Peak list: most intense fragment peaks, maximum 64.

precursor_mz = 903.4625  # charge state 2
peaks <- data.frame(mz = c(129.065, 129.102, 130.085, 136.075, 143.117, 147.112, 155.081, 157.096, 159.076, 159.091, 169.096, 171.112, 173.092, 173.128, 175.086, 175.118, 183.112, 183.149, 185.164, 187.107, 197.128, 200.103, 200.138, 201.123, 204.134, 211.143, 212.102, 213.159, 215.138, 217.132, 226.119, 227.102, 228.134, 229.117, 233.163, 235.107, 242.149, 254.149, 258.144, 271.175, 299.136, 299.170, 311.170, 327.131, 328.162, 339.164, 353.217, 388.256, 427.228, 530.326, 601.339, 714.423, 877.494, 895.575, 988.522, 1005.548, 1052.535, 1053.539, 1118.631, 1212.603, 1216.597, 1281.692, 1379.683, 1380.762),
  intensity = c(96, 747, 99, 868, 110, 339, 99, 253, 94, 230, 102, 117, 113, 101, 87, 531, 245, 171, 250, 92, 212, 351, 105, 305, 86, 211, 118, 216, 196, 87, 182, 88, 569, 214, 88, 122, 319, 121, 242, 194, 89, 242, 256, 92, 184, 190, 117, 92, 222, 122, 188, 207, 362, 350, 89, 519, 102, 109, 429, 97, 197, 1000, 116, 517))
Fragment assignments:
- y1+ +K, 147.112
- y3+ +LQ, 388.256
- y5+ +AA, 530.326
- y9+, 1052.535
- b2+ +VG, 157.096
- b3+ +A, 228.134
- y1-NH3+, 130.085
- y2-NH3+, 258.144
- a2+, 129.102
- a3+, 200.138
- immonium Y, 136.075
- y9+ isotope, 1053.539
Candidate sequences: {"VGASLYYLDYMAALQK": "90%"}
Modified residues: none | Matched intensity: 25% | Order taken from the database: V1-G2, S4-Y7, L8-M11, L14-Q15

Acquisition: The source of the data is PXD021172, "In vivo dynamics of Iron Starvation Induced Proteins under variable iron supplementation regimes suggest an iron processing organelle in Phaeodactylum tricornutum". In terms of species, the sample is from Phaeodactylum tricornutum. Sample details: material: cells. Proteins were cut into peptides with trypsin. MS instrument: Q Exactive Plus.